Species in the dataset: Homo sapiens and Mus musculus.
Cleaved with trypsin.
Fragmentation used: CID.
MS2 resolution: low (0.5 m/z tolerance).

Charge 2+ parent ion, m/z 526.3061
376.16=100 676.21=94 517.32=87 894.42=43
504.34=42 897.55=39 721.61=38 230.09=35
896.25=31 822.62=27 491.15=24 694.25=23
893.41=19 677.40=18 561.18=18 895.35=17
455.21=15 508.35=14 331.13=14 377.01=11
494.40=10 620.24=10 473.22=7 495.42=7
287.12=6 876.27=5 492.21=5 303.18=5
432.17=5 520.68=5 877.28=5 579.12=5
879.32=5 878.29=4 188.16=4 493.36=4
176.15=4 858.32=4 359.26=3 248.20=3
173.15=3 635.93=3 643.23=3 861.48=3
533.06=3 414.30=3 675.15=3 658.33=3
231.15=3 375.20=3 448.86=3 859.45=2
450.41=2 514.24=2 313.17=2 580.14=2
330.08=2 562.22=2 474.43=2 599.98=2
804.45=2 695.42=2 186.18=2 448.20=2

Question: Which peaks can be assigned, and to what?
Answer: 313.17 is y2-H2O | 303.18 is a1 | 491.15 is a3 | 331.13 is y2 or b1 | 620.24 is y5 or b4 | 517.32 is precursor-H2O++

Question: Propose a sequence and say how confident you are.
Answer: {"(tmt)-TTSTTRR": "confident"}

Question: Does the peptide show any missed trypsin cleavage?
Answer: The enzyme failed to cut after R6, giving a count of 1.

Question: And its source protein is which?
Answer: Keratin, type II cytoskeletal 7 (Krt7, Q9DCV7, Mus musculus), residues 447 to 453.